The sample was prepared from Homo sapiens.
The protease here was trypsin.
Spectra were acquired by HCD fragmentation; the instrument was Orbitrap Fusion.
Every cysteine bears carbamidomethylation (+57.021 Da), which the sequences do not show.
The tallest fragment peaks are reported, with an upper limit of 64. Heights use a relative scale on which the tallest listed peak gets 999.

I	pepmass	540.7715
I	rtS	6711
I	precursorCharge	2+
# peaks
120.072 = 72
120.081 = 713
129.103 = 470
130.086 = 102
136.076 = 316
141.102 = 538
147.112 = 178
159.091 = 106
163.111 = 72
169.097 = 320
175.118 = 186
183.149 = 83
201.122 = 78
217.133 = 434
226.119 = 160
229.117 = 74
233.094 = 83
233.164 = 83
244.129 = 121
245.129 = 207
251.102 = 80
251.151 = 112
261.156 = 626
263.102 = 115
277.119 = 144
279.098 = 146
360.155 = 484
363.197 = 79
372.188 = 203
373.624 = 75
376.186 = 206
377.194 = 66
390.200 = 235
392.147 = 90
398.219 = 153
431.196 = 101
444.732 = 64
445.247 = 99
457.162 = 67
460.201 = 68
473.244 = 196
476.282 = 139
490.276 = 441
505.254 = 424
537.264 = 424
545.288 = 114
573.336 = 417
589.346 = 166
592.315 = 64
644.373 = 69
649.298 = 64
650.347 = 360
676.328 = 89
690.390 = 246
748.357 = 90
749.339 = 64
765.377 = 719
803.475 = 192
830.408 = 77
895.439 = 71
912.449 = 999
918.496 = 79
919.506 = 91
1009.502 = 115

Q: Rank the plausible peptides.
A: APFDLFENK - near certain

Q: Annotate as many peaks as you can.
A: 147.112 (y1 +K), 261.156 (y2 +N), 390.200 (y3 +E), 537.264 (y4 +F), 650.347 (y5 +L), 765.377 (y6 +D), 912.449 (y7 +F), 1009.502 (y8 +P), 505.254 (y8^2), 169.097 (b2 +AP), 431.196 (b4 +FD), 129.103 (y1-H2O), 130.086 (y1-NH3), 244.129 (y2-NH3), 372.188 (y3-H2O), 748.357 (y6-NH3), 141.102 (a2), 201.122 (int DL-CO), 217.133 (int PF-CO), 229.117 (int DL), 245.129 (int PF), 263.102 (int FD), 277.119 (int FE), 360.155 (int PFD), 376.186 (int FDL), 120.081 (imm(F))